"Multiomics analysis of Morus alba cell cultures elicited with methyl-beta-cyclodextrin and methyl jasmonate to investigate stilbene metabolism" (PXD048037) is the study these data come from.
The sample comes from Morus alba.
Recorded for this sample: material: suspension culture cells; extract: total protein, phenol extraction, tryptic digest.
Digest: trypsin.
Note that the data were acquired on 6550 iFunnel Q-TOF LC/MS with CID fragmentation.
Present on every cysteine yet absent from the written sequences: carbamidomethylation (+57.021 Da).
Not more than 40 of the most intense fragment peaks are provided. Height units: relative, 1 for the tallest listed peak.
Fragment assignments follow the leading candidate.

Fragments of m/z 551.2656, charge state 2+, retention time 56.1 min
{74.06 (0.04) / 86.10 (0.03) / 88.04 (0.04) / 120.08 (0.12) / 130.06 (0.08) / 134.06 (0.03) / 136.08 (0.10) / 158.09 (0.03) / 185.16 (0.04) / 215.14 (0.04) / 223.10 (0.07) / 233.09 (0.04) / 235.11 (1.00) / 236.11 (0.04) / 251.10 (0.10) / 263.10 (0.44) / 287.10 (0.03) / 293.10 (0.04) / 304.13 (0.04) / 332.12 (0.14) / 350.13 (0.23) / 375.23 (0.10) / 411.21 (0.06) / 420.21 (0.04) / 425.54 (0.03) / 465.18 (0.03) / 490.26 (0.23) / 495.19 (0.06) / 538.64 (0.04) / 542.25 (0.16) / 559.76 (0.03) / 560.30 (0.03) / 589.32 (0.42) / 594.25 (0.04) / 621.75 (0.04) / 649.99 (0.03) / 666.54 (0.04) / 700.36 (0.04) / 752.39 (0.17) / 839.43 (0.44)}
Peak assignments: 375.23 y3 +LSR, 490.26 y4 +D, 589.32 y5 +V, 752.39 y6 +Y, 839.43 y7 +S, 420.21 y7 2+, 263.10 b2 +DF, 350.13 b3 +S, 158.09 y1-NH3, 411.21 y7-H2O 2+, 332.12 b3-H2O, 495.19 b4-H2O, 594.25 b5-H2O, 88.04 a1, 235.11 a2, 542.25 parent-H2O 2+, 251.10 internal SY, 86.10 imm(L/I), 120.08 imm(F), 136.08 imm(Y)
Likeliest peptide: DFSYVDLSR
Probability correct: 0.99
Elemental formula: C49H72N12O17 | Explained intensity: 83% | Bonds covered: 5 of 8 | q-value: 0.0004 | Protein: Polygalacturonase inhibitor (L484_028058, W9SID6) | Protein positions: 218-226 | Observed mass: 1100.517 Da